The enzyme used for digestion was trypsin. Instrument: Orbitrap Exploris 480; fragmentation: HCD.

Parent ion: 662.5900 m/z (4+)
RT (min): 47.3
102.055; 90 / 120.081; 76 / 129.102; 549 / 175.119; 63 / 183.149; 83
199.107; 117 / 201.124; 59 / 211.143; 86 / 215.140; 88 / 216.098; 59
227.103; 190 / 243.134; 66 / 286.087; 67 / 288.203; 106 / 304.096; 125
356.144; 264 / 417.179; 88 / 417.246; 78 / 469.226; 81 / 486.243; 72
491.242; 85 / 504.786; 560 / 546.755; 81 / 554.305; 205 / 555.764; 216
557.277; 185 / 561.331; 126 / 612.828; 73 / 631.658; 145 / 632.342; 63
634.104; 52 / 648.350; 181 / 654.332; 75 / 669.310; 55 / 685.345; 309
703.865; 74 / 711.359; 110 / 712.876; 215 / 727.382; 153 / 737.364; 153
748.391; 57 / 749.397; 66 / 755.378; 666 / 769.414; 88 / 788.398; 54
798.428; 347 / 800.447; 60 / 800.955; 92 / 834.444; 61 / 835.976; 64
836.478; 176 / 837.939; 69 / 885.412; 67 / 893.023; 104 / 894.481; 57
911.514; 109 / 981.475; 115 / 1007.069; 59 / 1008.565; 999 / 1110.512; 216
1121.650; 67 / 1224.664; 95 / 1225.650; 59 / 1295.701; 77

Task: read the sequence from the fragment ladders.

Precursor record: m/z 662.5900 | charge 4+ | neutral mass 2646.331 Da.

y series, read from the C-terminus, starting from water plus a proton (19.018):
y1 175.119: +156.101 = R
y2 288.203: +113.084 = L/I
y3 417.246: +129.043 = E
y4 554.305: +137.059 = H
y5 685.345: +131.040 = M
y6 798.428: +113.083 = L/I
y7 911.514: +113.086 = L/I
y8 1008.565: +97.051 = P
y9 1121.650: +113.085 = L/I
y10 1224.664: +103.014 = C
y11 1295.701: +71.037 = A
How far from the last y ion to MH+? 1351.64 = a gap, left open

From the N-terminus, the b series, with one proton (1.007) as its origin:
b2 216.098: +215.091 = possibly N + T, or Q + S
b4 486.243: +270.145 = possibly N + R
b5 557.277: +71.034 = A
b6 654.332: +97.055 = P
b7 755.378: +101.046 = T
b9 981.475: +226.097 = possibly E + P
b10 1110.512: +129.037 = E

From b 1110.512, y 1295.701 and the neutral mass: 242.13 = possibly E + L/I, or K + N

These steps get as far as [gap 215.091][gap 270.145]APT[gap 226.097]E[gap 242.13]ACLPLLMHELR, leaving the gaps open. L is written for L/I.

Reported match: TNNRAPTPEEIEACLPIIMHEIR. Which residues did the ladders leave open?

The gap of 215.091 is TN, calculated 215.091.
The gap of 270.145 is NR, calculated 270.144.
The gap of 226.097 is PE, calculated 226.095.
The gap of 242.13 is IE, calculated 242.127.
Peptide mass: 2646.326 Da (calculated).

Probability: 0.99
Fragment ions: 102.055 -> immonium E | 175.119 -> y1 | 183.149 -> internal LP-CO | 199.107 -> internal PT | 211.143 -> internal LP | 215.140 -> internal EI-CO | 216.098 -> b2 | 227.103 -> internal PE | 243.134 -> internal EI | 286.087 -> internal EAC-H2O | 288.203 -> y2 | 304.096 -> internal EAC | 356.144 -> internal PEE | 417.179 -> internal IEAC | 417.246 -> y3 | 469.226 -> internal PEEI | 486.243 -> b4 | 491.242 -> b9++ | 504.786 -> y8++ | 546.755 -> b10-H2O++ | 554.305 -> y4 | 555.764 -> b10++ | 557.277 -> b5 | 561.331 -> y9++ | 612.828 -> y10++ | 631.658 -> y16+++ | 648.350 -> y11++ | 654.332 -> b6 | 669.310 -> internal PEEIEA | 685.345 -> y5 | 703.865 -> y12-H2O++ | 712.876 -> y12++ | 727.382 -> a7 | 737.364 -> b7-H2O | 755.378 -> b7 | 769.414 -> y13++ | 798.428 -> y6 | 894.481 -> y7-NH3 | 911.514 -> y7 | 981.475 -> b9 | 1008.565 -> y8 | 1110.512 -> b10 | 1121.650 -> y9 | 1224.664 -> y10 | 1295.701 -> y11